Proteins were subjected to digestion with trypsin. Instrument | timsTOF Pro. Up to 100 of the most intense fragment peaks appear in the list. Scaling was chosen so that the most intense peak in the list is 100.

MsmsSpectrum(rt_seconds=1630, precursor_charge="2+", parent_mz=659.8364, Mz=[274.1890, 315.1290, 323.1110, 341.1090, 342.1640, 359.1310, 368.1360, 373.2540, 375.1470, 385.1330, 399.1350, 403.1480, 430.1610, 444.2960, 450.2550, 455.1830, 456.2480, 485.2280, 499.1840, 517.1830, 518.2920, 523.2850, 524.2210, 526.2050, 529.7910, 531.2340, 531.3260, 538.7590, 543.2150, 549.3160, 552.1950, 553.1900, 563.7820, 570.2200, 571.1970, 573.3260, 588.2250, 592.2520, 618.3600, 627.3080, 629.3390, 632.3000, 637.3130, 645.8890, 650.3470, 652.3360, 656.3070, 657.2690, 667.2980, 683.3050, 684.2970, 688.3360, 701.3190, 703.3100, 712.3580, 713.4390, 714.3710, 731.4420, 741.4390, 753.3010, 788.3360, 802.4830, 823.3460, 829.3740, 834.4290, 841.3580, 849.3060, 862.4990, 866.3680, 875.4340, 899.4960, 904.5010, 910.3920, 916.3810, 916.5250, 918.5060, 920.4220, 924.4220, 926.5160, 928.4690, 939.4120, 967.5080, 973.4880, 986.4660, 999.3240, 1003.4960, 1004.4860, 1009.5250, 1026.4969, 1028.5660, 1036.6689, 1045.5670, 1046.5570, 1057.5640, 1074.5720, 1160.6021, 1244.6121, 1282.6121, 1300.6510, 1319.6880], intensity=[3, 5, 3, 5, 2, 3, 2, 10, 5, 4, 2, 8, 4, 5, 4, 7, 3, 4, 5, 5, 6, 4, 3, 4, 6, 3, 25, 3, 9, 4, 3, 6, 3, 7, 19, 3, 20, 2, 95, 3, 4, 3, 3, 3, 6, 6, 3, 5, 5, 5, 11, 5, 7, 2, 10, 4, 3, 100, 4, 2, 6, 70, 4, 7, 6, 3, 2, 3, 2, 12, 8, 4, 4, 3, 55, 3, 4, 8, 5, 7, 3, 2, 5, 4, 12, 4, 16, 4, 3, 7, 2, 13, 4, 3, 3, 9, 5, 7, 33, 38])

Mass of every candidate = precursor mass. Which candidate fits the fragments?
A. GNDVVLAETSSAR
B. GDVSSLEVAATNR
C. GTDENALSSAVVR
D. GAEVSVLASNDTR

Selected: C, GTDENALSSAVVR.

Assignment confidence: very strong
Peaks accounted for: y(2) at 274.1890, int. ENA at 315.1290, y(3) at 373.2540, b(4)-H2O at 385.1330, b(4) at 403.1480, int. DENA at 430.1610, y(4) at 444.2960, y(9)-NH3++ at 450.2550, b(5)-H2O at 499.1840, b(5) at 517.1830, y(10)++ at 523.2850, y(5) at 531.3260, b(6)-H2O at 570.2200, b(6)-NH3 at 571.1970, b(6) at 588.2250, y(6) at 618.3600, b(7)-H2O at 683.3050, b(7)-NH3 at 684.2970, b(7) at 701.3190, y(7)-H2O at 713.4390, y(7) at 731.4420, b(8) at 788.3360, y(8) at 802.4830, y(9)-NH3 at 899.4960, y(9) at 916.5250, y(10) at 1045.5670, y(11) at 1160.6021, y(12)-NH3 at 1244.6121